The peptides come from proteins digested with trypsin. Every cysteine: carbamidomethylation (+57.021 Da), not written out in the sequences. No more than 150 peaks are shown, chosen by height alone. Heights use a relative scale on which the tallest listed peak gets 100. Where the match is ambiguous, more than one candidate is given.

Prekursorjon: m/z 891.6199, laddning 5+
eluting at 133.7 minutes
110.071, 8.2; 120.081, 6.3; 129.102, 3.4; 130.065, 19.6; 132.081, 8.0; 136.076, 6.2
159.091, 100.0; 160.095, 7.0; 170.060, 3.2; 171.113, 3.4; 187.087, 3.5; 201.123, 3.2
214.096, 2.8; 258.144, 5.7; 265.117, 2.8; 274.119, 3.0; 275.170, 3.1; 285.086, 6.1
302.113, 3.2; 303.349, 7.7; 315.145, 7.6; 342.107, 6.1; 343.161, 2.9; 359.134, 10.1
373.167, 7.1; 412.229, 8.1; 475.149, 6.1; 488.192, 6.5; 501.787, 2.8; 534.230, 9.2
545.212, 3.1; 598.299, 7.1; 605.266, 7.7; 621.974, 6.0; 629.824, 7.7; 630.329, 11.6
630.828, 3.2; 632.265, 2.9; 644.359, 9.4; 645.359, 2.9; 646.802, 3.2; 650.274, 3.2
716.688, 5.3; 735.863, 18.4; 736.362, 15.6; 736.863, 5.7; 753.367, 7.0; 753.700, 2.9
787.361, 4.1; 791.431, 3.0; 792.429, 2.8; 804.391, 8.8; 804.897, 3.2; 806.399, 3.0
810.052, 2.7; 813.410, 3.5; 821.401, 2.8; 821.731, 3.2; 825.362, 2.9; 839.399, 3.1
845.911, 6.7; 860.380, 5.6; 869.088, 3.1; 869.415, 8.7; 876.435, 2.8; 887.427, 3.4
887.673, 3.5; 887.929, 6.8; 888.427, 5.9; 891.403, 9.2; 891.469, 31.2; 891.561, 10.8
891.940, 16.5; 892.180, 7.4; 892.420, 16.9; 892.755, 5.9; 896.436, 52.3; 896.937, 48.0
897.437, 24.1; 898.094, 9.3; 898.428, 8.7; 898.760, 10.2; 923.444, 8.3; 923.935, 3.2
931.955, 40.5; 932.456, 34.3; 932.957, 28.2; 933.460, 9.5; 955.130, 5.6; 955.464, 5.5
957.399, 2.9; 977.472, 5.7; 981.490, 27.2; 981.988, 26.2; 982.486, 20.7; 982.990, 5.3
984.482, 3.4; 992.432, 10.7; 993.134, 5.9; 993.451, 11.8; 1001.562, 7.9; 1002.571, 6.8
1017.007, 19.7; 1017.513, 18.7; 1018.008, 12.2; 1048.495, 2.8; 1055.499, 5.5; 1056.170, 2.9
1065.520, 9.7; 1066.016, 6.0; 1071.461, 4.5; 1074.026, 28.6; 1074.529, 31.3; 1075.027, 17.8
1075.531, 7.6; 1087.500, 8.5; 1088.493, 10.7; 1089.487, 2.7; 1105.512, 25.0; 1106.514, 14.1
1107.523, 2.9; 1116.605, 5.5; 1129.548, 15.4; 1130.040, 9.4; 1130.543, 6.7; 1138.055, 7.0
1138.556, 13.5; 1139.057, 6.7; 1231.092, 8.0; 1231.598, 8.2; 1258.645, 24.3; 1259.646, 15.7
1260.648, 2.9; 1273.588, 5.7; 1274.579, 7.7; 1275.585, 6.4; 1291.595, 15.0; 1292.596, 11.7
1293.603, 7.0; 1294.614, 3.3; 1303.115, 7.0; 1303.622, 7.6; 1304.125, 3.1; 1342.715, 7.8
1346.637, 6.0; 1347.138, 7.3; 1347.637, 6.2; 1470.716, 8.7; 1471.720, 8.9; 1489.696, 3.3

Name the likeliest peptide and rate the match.
EYNKDLDNIWWDGLSGSWQNAVAPSHPDPIAGNHAWHQK - 99%

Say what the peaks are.
110.071 H immonium
129.102 y1-H2O
136.076 Y immonium
159.091 W immonium
160.095 W immonium isotope
171.113 internal GL
201.123 internal LS
258.144 y2-NH3
265.117 a2
274.119 internal SW
275.170 y2
302.113 internal WD
315.145 internal WQ
343.161 internal LDN
359.134 internal WDG
373.167 internal WW
412.229 y3
488.192 internal WWD
534.230 internal PSHPD
545.212 internal WWDG
598.299 y4
629.824 y11²⁺
630.329 y11²⁺ isotope
630.828 y11²⁺ 2nd isotope
632.265 b5-H2O
650.274 b5
735.863 y13²⁺
736.362 y13²⁺ isotope
736.863 y13²⁺ 2nd isotope
804.391 y14²⁺
804.897 y14²⁺ isotope
806.399 y6
825.362 b13²⁺
839.399 y15-NH3²⁺
860.380 b7-H2O
869.088 y24³⁺
869.415 y24³⁺ isotope
887.427 y16-H2O²⁺
887.929 y16-NH3²⁺
888.427 y16-NH3²⁺ isotope
896.436 y16²⁺
896.937 y16²⁺ isotope
897.437 y16²⁺ 2nd isotope
898.094 y25³⁺
898.428 y25³⁺ isotope
898.760 y25³⁺ 2nd isotope
923.444 y17-NH3²⁺
931.955 y17²⁺
932.456 y17²⁺ isotope
932.957 y17²⁺ 2nd isotope
933.460 y17²⁺ 3rd isotope
977.472 y8
981.490 y18²⁺
981.988 y18²⁺ isotope
982.486 y18²⁺ 2nd isotope
982.990 y18²⁺ 3rd isotope
992.432 b8
993.134 y28³⁺
1017.007 y19²⁺
1017.513 y19²⁺ isotope
1018.008 y19²⁺ 2nd isotope
1048.495 y9
1065.520 y20-NH3²⁺
1066.016 y20-NH3²⁺ isotope
1074.026 y20²⁺
1074.529 y20²⁺ isotope
1075.027 y20²⁺ 2nd isotope
1075.531 y20²⁺ 3rd isotope
1087.500 b9-H2O
1088.493 b9-NH3
1105.512 b9
1106.514 b9 isotope
1107.523 b9 2nd isotope
1129.548 y21-NH3²⁺
1130.040 y21-NH3²⁺ isotope
1130.543 y21-NH3²⁺ 2nd isotope
1138.055 y21²⁺
1138.556 y21²⁺ isotope
1139.057 y21²⁺ 2nd isotope
1231.092 y22²⁺
1231.598 y22²⁺ isotope
1258.645 y11
1259.646 y11 isotope
1260.648 y11 2nd isotope
1273.588 b10-H2O
1274.579 b10-NH3
1275.585 b10-NH3 isotope
1291.595 b10
1292.596 b10 isotope
1293.603 b10 2nd isotope
1294.614 b10 3rd isotope
1303.115 y24²⁺
1303.622 y24²⁺ isotope
1304.125 y24²⁺ 2nd isotope
1346.637 y25²⁺
1347.138 y25²⁺ isotope
1347.637 y25²⁺ 2nd isotope
1470.716 y13
1471.720 y13 isotope

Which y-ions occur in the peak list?
y2, y3, y4, y6, y8, y9, y11, y13, y14, y16, y17, y18, y19, y20, y21, y22, y24, y25 and y28.